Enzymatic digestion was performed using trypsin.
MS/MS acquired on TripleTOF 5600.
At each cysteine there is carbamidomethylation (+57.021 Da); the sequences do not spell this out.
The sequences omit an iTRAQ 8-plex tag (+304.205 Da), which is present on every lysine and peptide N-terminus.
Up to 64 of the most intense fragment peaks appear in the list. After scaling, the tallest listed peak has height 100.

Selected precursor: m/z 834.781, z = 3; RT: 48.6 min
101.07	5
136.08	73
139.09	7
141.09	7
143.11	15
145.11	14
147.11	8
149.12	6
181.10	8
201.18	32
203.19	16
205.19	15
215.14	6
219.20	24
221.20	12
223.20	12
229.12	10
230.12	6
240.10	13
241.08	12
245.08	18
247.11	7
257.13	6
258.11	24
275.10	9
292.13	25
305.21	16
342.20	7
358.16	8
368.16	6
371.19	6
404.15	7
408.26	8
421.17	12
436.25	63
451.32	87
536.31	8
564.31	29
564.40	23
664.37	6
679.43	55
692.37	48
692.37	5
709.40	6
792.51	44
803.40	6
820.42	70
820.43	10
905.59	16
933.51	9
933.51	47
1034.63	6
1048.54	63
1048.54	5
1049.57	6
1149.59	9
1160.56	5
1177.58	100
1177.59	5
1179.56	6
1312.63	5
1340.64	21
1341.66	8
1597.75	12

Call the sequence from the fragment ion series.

The precursor m/z of 834.781 at charge 3+ translates to a neutral mass of 2501.321 Da.

For the y series, read from the C-terminus and start from water plus a proton (19.018):
y1 451.32: +432.30 = K(+304.21)
y2 564.40: +113.08 = L/I
y3 679.43: +115.03 = D
y4 792.51: +113.08 = L/I
y5 905.59: +113.08 = L/I
y6 1034.63: +129.04 = E
Step from the final y ion to the whole peptide (MH+): 1467.70 = an unread stretch

b ladder from the N-terminus, baseline proton = 1.007:
b1 436.25: +435.24 = M with the terminal +304.21
b2 564.31: +128.06 = Q
b3 692.37: +128.06 = Q
b4 820.43: +128.06 = Q
b5 933.51: +113.08 = L/I
b6 1048.54: +115.03 = D
b7 1177.58: +129.04 = E
b8 1340.64: +163.06 = Y
b10 1597.75: +257.11 = perhaps A + W, or E + Q (order unknown)

Given the precursor mass, the b ion at 1340.64 and the y ion at 1034.63 break bonds that are 128.07 apart: Q

The match is MQQQLDEYQELLDIK (calculated mass 2501.330 Da). The masses do not tell L from I, so that choice is not read from the ladders.

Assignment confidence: 99%
Annotation: 451.32 is y1 | 564.40 is y2 | 679.43 is y3 | 792.51 is y4 | 905.59 is y5 | 1034.63 is y6 | 436.25 is b1 | 564.31 is b2 | 692.37 is b3 | 820.43 is b4 | 933.51 is b5 | 1048.54 is b6 | 1177.58 is b7 | 1340.64 is b8 | 1597.75 is b10 | 803.40 is b4-NH3 | 1160.56 is b7-NH3 | 408.26 is a1 | 536.31 is a2 | 664.37 is a3 | 1149.59 is a7 | 229.12 is internal LD | 245.08 is internal DE | 136.08 is immonium Y | 305.21 is intact tag